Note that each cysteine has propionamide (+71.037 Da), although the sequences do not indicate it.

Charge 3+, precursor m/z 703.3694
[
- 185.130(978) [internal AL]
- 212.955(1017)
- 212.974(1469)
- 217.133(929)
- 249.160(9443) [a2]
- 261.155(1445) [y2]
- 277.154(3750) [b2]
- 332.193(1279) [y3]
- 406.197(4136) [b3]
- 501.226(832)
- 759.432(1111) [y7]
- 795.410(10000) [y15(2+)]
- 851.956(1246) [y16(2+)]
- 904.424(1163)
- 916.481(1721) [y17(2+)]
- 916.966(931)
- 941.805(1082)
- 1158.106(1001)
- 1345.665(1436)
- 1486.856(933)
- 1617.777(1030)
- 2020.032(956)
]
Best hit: YIELPFGSEEALKEAVANK
Match confidence: 90%
Competing matches: none found
Theoretical neutral mass: 2107.0837 Da
Precursor mass error: +1.2 ppm
Bond coverage: 6 of 18
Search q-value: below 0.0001
Protein match: Cathepsin S (CTSS, P25326)
Residues: 227-245
Observed mass: 2107.086 Da

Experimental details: Sample organism: Bos taurus. Protein cleavage by trypsin. Acquisition was done on Q Exactive HF.